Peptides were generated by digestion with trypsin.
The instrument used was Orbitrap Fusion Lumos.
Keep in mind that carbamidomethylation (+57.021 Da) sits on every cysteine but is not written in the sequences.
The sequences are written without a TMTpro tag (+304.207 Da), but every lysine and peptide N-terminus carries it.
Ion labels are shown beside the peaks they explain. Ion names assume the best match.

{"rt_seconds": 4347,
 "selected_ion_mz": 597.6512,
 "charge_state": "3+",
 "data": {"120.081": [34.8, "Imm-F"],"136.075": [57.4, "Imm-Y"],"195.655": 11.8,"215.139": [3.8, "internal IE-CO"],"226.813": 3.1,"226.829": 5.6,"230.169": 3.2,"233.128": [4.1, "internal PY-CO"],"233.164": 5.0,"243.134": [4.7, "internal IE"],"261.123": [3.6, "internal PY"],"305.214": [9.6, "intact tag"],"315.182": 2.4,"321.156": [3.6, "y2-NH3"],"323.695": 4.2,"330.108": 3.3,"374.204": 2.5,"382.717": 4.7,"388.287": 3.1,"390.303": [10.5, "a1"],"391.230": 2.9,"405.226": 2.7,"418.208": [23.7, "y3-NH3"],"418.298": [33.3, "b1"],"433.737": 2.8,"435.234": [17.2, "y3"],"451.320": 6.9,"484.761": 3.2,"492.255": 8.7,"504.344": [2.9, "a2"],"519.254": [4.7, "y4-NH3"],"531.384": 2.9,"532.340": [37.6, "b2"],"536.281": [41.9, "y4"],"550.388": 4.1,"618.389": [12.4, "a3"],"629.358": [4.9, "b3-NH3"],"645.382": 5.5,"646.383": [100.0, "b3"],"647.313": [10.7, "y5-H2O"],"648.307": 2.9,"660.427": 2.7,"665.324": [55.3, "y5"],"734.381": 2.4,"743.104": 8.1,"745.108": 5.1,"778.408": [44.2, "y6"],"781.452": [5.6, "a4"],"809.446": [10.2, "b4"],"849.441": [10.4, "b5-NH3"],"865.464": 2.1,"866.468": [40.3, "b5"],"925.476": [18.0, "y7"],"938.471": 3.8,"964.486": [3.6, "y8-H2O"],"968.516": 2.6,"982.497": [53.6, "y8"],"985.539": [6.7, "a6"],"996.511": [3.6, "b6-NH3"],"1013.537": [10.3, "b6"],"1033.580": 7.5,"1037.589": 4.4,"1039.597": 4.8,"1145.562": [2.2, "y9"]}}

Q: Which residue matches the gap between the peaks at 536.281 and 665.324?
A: The separation is 129.043, consistent with glutamate (E) at residue mass 129.043.

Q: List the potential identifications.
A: INNYGFIETPYR
Certainty: confident

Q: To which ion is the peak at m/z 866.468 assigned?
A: The peak at m/z 866.468 is assigned to b5, which represents the first 5 residues (INNYG), charge 1+.

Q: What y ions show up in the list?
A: y3, y4, y5, y6, y7, y8 and y9.